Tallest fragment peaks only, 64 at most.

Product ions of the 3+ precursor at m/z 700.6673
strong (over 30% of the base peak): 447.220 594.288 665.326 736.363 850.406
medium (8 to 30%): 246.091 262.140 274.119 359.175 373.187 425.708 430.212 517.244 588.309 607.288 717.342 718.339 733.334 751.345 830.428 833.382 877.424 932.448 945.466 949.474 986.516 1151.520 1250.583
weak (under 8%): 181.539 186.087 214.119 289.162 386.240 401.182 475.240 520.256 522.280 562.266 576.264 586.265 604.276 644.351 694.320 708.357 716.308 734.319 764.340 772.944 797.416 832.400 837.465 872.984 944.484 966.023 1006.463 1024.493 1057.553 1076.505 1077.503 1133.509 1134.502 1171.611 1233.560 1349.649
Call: MNLASSFVN(-17.03)GFVNAAFGQDK (confidence 70%)
Neutral mass: 2098.980 Da
Ions assigned: y2+ (262.140), y4+ (447.220), y5+ (594.288), y6+ (665.326), y7+ (736.363), y8++ (425.708), y9+ (949.474), y9++ (475.240), y13+ (1349.649), b2+ (246.091), b3+ (359.175), b4+ (430.212), b5+ (517.244), b6+ (604.276), b7+ (751.345), b8+ (850.406), b11+ (1151.520), b12+ (1250.583), y9-NH3+ (932.448), b6-H2O+ (586.265), b7-H2O+ (733.334), b7-NH3+ (734.319), b8-H2O+ (832.400), b8-NH3+ (833.382), b11-H2O+ (1133.509), b11-NH3+ (1134.502), b12-NH3+ (1233.560), int. NA (186.087), int. VN (214.119), int. FVN(-17.03)G (401.182)

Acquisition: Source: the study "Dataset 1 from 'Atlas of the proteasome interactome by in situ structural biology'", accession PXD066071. Sampled organism(s): Homo sapiens. Recorded for this sample: treatment: in situ SDA crosslinking with UV; fraction: SEC fraction 6. Proteins were cut into peptides with trypsin. Which instrument? Orbitrap Eclipse.